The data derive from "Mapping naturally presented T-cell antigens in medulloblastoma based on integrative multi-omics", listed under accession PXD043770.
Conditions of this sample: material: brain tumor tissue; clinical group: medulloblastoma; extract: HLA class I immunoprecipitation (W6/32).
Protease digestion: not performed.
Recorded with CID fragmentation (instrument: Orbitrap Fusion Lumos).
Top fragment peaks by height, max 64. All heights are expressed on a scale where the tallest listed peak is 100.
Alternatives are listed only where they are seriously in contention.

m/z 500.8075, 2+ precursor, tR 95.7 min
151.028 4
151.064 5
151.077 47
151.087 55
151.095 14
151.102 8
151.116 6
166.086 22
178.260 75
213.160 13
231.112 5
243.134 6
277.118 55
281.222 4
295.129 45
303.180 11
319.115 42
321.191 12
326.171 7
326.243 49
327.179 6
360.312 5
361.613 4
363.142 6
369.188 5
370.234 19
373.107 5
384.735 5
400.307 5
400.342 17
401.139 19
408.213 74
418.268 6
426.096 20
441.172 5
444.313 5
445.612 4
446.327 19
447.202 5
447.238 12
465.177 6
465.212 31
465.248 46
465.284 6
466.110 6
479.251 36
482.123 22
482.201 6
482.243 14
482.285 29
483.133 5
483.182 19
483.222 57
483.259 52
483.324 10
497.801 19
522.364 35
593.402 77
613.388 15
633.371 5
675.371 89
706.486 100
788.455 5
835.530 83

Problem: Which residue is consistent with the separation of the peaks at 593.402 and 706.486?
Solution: A residue mass of 113.084, that of leucine or isoleucine (L/I), matches the observed gap of 113.084.

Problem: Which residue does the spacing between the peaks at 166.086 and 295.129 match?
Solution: A gap of 129.043 fits glutamate (E), residue mass 129.043.

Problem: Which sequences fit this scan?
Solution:
* VLLPVALEF (prob. 99%)

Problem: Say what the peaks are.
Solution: 166.086 [y1] | 213.160 [b2] | 243.134 [internal LE] | 277.118 [y2-H2O] | 295.129 [y2] | 326.243 [b3] | 408.213 [y3] | 479.251 [y4] | 522.364 [b5] | 593.402 [b6] | 675.371 [y6] | 706.486 [b7] | 788.455 [y7] | 835.530 [b8]

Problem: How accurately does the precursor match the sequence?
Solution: The theoretical m/z is 500.8075, which gives an error of 0.0 ppm.

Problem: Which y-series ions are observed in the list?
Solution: y1, y2, y3, y4, y6 and y7.